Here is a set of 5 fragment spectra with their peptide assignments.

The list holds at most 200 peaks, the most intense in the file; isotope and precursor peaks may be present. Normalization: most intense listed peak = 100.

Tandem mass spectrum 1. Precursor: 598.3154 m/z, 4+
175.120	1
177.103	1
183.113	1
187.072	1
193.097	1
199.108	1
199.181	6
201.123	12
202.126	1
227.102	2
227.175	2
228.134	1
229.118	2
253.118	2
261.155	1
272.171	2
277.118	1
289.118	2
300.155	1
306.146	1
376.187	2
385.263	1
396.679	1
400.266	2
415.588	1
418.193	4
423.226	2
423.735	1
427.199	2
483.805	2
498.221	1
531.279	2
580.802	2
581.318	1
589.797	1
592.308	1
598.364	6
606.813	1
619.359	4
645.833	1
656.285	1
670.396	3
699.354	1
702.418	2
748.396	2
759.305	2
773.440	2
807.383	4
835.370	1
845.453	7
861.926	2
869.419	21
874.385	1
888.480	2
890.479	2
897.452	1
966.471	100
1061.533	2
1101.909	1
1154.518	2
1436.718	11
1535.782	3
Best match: ILVGTNAGEVFEVMATDKDKPR, 90%
Fragment matches: 175.120: y_1, 199.181: a_2, 227.175: b_2, 272.171: y_2, 400.266: y_3, 531.279: y_9^2, 580.802: y_10^2, 1061.533: y_9, 1436.718: y_12, 1535.782: y_13

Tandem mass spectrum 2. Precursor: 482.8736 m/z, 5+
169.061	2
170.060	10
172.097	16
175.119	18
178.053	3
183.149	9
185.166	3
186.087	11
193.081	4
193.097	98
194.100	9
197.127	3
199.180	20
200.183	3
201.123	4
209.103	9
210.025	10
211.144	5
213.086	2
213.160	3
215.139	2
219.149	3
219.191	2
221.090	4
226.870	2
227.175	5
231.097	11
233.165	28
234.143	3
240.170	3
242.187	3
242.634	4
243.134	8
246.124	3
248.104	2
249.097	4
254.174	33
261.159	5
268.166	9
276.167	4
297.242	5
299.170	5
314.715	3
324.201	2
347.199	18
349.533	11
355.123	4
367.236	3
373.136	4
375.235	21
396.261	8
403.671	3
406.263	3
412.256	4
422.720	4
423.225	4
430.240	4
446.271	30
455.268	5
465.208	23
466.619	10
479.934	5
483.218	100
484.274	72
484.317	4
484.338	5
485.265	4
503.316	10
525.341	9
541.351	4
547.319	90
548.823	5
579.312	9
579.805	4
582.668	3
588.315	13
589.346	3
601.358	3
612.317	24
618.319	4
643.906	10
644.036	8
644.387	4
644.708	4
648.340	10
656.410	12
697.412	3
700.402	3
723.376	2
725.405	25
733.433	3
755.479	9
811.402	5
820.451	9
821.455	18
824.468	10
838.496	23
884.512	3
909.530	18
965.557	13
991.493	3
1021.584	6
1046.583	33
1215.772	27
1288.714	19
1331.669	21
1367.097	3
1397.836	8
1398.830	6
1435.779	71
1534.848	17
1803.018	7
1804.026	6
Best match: GYFLKGPLVFLEHALIQHATR, 99%
Fragment matches: 175.119: y_1, 183.149: int(PL-28), 185.166: int(LV-28), 193.097: a_2, 194.100: a_2 M+1, 199.180: int(LI-28), 200.183: int(LI-28) M+1, 209.103: int(HA), 211.144: int(PL), 213.160: int(LV), 215.139: int(LE-28), 221.090: b_2, 227.175: int(LI), 233.165: int(FL-28), 242.187: int(LK), 242.634: y_4^2, 243.134: int(LE), 261.159: int(FL), 268.166: int(GPL), 276.167: y_2, 347.199: y_3, 349.533: y_9^3, 367.236: int(GPLV), 396.261: int(LKGP), 430.240: y_11^3, 455.268: y_8^2, 579.312: y_10-18^2, 579.805: y_10-17^2, 588.315: y_10^2, 612.317: y_5, 644.036: y_17^3, 648.340: b_6-18, 725.405: y_6, 821.455: y_7-17, 824.468: y_14^2, 838.496: y_7, 909.530: y_8, 965.557: y_17^2, 1046.583: y_9, 1288.714: y_11, 1435.779: y_12, 1534.848: y_13

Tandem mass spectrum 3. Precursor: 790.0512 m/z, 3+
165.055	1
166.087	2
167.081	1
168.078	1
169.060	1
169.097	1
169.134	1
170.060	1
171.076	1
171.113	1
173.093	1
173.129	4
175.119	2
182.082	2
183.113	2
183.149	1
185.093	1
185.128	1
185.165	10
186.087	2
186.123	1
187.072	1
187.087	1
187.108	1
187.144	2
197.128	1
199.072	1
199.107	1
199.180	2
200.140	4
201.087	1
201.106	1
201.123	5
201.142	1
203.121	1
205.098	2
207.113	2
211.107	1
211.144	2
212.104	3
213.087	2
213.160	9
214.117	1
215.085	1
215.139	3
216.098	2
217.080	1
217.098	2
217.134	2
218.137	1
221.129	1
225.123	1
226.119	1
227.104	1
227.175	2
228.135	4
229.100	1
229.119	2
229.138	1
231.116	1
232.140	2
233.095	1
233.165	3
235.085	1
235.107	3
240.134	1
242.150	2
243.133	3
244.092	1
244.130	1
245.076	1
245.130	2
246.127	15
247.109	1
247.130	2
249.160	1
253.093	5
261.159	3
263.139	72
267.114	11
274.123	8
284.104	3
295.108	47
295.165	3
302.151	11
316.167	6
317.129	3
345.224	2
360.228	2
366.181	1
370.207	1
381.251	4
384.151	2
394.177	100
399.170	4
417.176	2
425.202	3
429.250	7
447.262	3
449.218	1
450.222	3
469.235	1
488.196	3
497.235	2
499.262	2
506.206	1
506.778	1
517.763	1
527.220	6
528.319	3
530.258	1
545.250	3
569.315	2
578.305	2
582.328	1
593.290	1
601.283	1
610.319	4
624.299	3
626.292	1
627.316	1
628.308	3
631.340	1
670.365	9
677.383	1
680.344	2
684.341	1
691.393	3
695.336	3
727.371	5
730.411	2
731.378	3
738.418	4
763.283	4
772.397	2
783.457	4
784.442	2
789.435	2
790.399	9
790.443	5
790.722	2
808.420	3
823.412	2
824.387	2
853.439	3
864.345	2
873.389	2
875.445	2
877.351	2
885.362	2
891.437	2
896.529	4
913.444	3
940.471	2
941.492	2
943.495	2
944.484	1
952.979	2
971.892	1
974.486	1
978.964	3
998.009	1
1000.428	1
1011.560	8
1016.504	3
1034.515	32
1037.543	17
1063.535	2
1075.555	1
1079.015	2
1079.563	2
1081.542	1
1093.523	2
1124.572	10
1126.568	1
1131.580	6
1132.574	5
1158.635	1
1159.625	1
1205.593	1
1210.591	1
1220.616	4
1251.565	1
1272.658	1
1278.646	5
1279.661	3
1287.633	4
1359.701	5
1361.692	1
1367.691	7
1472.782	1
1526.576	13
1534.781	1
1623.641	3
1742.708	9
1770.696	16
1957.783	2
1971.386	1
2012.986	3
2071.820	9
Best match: C[+57.0215]IMTILDSFYSPNVVESQHK, 90%
Fragment matches: 246.127: a_2, 247.130: a_2 M+1, 274.123: b_2, 488.196: b_4-18, 499.262: y_4, 506.206: b_4, 601.283: b_5-18, 628.308: y_5, 727.371: y_6, 808.420: y_7-18, 940.471: y_8, 1037.543: y_9, 1124.572: y_10, 1287.633: y_11

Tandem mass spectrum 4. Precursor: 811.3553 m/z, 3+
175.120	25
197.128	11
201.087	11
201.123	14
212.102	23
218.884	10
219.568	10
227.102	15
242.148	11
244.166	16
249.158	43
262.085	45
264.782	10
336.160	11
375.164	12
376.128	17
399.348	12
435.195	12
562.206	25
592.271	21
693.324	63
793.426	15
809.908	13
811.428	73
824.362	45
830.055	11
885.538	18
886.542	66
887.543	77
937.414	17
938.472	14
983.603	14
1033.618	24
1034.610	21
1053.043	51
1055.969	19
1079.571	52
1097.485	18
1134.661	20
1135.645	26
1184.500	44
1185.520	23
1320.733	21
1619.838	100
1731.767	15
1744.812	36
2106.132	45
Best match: TC[+57.0215]NWIQAPNYSC[+57.0215]LMTGSWDK, 90%
Fragment matches: 262.085: b_2, 375.164: int(PNY), 376.128: b_3, 562.206: b_4, 592.271: y_5, 693.324: y_6, 824.362: y_7, 1097.485: y_9, 1184.500: y_10

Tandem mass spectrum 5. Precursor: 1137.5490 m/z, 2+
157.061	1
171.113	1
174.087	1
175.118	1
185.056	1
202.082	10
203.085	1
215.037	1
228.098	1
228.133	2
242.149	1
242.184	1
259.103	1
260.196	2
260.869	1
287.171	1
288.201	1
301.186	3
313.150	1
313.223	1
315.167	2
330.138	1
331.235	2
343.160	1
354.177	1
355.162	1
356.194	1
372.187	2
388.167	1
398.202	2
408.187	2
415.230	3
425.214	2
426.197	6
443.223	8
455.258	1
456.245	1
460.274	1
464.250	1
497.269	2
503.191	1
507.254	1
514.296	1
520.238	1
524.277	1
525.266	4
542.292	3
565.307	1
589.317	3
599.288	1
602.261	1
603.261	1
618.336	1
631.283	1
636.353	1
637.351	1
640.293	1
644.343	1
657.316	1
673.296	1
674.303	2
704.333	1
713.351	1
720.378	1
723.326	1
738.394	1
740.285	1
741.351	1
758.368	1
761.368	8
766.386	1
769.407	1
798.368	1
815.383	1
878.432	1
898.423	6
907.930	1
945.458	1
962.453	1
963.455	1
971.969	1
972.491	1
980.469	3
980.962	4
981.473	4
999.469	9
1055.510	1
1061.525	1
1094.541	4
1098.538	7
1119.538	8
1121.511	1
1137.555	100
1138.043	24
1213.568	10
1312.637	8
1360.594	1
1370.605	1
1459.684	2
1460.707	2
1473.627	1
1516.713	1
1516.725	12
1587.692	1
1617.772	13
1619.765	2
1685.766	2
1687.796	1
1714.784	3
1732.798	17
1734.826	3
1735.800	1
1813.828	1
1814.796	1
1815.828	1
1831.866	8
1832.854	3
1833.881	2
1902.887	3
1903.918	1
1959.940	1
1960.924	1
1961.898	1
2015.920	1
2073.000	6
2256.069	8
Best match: SNIGAVDTGFVDVTHGDEEALK, 99%
Fragment matches: 171.113: int(IG), 174.087: a_2, 185.056: b_2-17, 202.082: b_2, 203.085: b_2 M+1, 228.133: int(NI), 242.149: int(IGA), 242.184: y_2-18, 260.196: y_2, 287.171: a_3, 313.223: y_3-18, 315.167: b_3, 331.235: y_3, 343.160: int(GAVD), 354.177: b_4-18, 355.162: b_4-17, 356.194: int(NIGA), 372.187: b_4, 415.230: a_5, 425.214: b_5-18, 426.197: b_5-17, 443.223: b_5, 460.274: y_4, 514.296: a_6, 524.277: b_6-18, 525.266: b_6-17, 542.292: b_6, 589.317: y_5, 640.293: b_7-17, 657.316: b_7, 758.368: b_8, 761.368: y_7, 798.368: b_9-17, 815.383: b_9, 898.423: y_8, 907.930: y_17-17^2, 962.453: b_10, 963.455: b_10 M+1, 980.469: y_19^2, 980.962: y_19^2 M+1, 981.473: y_19^2 M+2, 999.469: y_9, 1061.525: b_11, 1098.538: y_10, 1213.568: y_11, 1312.637: y_12, 1459.684: y_13, 1516.725: y_14, 1617.772: y_15, 1685.766: b_17, 1714.784: y_16-18, 1732.798: y_16, 1814.796: b_18, 1831.866: y_17, 1832.854: y_17 M+1, 1902.887: y_18, 1959.940: y_19, 2073.000: y_20

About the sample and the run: Origin (species): Nematostella vectensis. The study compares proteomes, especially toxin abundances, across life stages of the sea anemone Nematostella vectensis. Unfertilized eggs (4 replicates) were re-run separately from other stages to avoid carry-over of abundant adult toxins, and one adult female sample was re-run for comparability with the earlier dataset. Digestion of the proteins employed trypsin. For these measurements the instrument was Q Exactive. Multiply charged fragments may be listed at their singly charged m/z, since the data were charge-deconvoluted.